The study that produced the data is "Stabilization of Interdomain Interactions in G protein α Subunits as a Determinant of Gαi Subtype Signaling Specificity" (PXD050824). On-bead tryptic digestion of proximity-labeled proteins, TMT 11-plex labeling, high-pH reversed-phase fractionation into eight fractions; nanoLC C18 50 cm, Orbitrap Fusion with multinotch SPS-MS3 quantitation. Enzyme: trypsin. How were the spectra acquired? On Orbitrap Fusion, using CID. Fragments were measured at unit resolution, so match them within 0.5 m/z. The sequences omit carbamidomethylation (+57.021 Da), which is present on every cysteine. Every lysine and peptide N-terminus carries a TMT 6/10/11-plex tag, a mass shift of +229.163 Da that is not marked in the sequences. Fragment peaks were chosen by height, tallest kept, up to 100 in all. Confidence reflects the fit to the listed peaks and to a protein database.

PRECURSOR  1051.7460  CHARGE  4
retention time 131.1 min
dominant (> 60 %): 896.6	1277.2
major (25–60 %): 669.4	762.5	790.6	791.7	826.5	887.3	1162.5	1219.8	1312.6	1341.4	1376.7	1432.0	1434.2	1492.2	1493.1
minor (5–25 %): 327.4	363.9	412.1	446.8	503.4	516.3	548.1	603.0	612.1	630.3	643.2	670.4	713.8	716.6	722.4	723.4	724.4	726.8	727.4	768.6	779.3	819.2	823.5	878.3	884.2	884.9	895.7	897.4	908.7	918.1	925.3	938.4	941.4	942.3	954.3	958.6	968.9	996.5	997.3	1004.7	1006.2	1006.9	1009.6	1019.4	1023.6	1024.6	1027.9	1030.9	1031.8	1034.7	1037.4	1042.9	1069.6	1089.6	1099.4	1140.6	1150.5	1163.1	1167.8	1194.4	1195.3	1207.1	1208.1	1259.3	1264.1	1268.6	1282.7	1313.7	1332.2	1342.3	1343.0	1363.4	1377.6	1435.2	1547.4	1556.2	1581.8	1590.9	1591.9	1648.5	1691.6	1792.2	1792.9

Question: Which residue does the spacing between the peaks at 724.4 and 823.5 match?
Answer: They sit 99.1 apart, and that matches valine (V) (residue mass 99.1).

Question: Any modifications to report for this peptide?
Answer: No.

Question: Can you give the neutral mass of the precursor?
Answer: In daltons, 4202.955, from (m/z − 1.00728) × 4.

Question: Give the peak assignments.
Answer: [(327.4, "b5++"), (503.4, "y6++ or b9-H2O++"), (516.3, "b4"), (548.1, "b10++"), (603.0, "b11-H2O++"), (612.1, "b11++"), (669.4, "b12++"), (724.4, "b6"), (762.5, "b14++"), (790.6, "y11++"), (823.5, "b7"), (826.5, "b16++"), (884.2, "b17++"), (896.6, "y13++"), (918.1, "y22+++"), (941.4, "b18++"), (1004.7, "y15++"), (1023.6, "b9"), (1034.7, "b19++"), (1162.5, "y17++"), (1207.1, "b22++"), (1219.8, "y8 or y18++"), (1277.2, "y19++"), (1312.6, "y20++"), (1341.4, "y21++"), (1376.7, "y22++"), (1434.2, "y23++"), (1492.2, "y24++"), (1556.2, "y25++"), (1691.6, "y28++")]

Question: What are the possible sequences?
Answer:
  ASAGHAVSIAQDDAGADDWETDPDFVNDVSEKEQR	secure, 99%

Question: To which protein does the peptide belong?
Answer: Src substrate cortactin (CTTN, Q14247), residues 4 to 38.

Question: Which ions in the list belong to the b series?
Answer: b4, b5, b6, b7, b9, b10, b11, b12, b14, b16, b17, b18, b19 and b22.

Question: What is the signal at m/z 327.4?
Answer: It is b5++ at m/z 327.4: the first 5 residues (ASAGH), charge 2+.